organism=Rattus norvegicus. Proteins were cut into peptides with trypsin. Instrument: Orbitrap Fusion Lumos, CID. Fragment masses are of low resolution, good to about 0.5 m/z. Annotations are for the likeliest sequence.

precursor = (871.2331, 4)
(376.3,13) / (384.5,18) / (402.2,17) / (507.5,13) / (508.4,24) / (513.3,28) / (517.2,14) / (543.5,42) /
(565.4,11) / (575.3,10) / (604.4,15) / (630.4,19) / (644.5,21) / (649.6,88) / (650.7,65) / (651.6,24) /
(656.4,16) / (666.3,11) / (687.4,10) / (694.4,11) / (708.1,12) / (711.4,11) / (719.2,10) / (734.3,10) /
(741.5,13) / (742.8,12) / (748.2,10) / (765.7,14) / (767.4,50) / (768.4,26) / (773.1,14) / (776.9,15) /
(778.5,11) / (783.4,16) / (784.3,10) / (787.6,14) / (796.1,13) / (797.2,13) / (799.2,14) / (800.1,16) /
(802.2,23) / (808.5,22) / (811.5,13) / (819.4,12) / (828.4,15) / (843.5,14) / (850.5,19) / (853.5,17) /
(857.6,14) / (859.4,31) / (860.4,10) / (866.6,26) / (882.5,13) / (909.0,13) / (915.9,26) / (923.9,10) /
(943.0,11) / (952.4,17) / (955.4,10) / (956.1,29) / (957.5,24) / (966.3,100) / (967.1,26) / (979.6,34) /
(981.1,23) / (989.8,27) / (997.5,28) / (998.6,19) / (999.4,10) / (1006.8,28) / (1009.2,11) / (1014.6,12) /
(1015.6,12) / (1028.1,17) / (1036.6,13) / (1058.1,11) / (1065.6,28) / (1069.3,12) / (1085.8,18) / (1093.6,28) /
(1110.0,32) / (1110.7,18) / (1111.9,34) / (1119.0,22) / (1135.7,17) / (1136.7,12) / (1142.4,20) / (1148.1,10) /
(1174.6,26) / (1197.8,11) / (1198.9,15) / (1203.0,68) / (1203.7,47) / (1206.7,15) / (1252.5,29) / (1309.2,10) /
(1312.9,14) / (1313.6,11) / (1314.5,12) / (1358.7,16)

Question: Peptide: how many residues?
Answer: It has 27 residues.

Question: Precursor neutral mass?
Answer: Neutral mass: 3480.903 Da; formula: (m/z − 1.00728) × 4.

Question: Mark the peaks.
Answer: 402.2 y3+ | 517.2 y4+ | 630.4 y5+ | 767.4 y6+ | 866.6 y7+ | 979.6 y8+ | 1135.7 y10+ | 1206.7 y11+ | 1085.8 b5+ | 543.5 b5++ | 649.6 b7++ | 859.4 b11++ | 966.3 b13++ | 1014.6 b14++ | 1203.0 b18++ | 1252.5 b19++ | 768.4 y6+ isotope | 1136.7 y10+ isotope

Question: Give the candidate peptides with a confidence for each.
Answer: [+229.1629]-QELQK[+229.1629]PDGFQSLTPTFAGVLVHIDNLR
Probability: 99%
Other candidates: nothing close

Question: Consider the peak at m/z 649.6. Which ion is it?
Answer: The peak at m/z 649.6 is the ion b7++, which here means the first 7 residues (QELQKPD), charge 2+.

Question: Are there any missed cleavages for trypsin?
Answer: Missed sites: 0.

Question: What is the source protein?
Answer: GDH/6PGL endoplasmic bifunctional protein (H6pd, A6IUC4), residues 327 to 353.

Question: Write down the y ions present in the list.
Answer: y3, y4, y5, y6, y7, y8, y10 and y11.